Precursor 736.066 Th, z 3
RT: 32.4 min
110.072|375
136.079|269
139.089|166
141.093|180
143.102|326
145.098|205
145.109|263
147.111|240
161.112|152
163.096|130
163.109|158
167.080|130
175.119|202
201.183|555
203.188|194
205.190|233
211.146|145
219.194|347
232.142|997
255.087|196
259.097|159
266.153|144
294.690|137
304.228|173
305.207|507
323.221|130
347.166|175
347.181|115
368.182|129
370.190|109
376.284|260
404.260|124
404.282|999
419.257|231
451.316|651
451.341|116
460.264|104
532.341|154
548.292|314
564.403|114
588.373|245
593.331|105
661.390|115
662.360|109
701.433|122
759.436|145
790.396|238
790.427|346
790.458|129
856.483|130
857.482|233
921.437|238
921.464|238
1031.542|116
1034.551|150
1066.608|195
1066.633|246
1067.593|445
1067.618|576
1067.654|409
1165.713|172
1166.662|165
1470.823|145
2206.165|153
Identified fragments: imm. H (110.072) | y2^2 (294.690) | b1 (419.257) | y1 (451.316) | b2 (548.292) | y2 (588.373) | b3 (661.390) | b4 (790.427) | b5 (921.464) | b6 (1034.551)
Proposed peptide: (itraq8)-NELEMINDEILHK(itraq8)
Est. probability: 99%
Competing matches: none
Modifications: an iTRAQ 8-plex tag on the N-terminus and an iTRAQ 8-plex tag on K13 | Calculated monoisotopic mass: 2205.1925 Da | Intensity explained: 18% | Backbone bonds with an ion: 8 of 12 | Neutral mass: 2205.176 Da | Residues the ladder does not order: N7-L11

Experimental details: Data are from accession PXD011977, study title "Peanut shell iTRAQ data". Sample source (organism): Arachis hypogaea. The sample: run type: fraction series; material: shell; extract: high-pH reversed-phase peptide fraction; itraq channels: mixed treatment conditions. Enzymatic digestion was performed using trypsin. These spectra were measured on TripleTOF 5600.